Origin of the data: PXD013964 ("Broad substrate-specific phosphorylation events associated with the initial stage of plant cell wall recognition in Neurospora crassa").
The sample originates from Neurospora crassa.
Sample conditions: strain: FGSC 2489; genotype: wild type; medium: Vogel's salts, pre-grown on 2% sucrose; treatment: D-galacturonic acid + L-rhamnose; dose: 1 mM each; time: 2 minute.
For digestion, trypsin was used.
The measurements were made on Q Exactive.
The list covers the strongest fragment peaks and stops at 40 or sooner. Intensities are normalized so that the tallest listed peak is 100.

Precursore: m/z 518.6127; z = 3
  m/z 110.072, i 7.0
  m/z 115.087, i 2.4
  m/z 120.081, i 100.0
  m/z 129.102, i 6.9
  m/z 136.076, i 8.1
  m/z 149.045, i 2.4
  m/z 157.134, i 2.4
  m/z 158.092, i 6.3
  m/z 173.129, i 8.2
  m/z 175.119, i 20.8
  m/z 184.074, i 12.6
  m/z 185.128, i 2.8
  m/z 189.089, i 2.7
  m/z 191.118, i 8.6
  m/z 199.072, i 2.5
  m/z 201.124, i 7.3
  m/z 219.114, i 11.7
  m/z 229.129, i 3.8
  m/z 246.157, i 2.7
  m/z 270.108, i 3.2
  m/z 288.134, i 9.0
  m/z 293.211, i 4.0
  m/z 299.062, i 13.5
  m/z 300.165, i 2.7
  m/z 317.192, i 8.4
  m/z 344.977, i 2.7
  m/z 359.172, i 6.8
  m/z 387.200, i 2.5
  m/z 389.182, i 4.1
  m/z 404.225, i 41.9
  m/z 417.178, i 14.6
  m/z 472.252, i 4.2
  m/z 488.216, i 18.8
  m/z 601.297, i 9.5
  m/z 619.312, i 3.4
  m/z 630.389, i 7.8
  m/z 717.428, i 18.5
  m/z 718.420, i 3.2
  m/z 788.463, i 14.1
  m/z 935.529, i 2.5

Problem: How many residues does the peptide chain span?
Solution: It has 15 residues.

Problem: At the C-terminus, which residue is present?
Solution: R, that is, arginine.

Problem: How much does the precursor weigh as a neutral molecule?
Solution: Mass (neutral) 1552.816 Da, computed as (m/z − 1.00728) × 3.

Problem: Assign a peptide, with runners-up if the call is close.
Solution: ESAFALFASLLSAAR
ID confidence: almost certain, 99%

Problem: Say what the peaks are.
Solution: {"175.119": "y1", "246.157": "y2", "317.192": "y3", "404.225": "y4", "630.389": "y6", "717.428": "y7", "788.463": "y8", "935.529": "y9", "619.312": "b6", "158.092": "y1-NH3", "229.129": "y2-NH3", "300.165": "y3-NH3", "387.200": "y4-NH3", "199.072": "b2-H2O", "270.108": "b3-H2O", "417.178": "b4-H2O", "488.216": "b5-H2O", "601.297": "b6-H2O", "189.089": "a2", "157.134": "internal AL-CO", "173.129": "internal SL-CO", "185.128": "internal AL", "191.118": "internal AF-CO", "201.124": "internal SL", "219.114": "internal AF", "120.081": "F immonium"}

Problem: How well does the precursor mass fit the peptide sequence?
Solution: The calculated m/z comes out at 518.6156, for an error of -5.6 ppm.

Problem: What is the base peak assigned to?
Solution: Ion: F immonium. m/z: 120.081. Corresponds to the immonium ion of phenylalanine.

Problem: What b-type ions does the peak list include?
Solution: b6.

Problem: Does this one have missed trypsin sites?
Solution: No missed sites.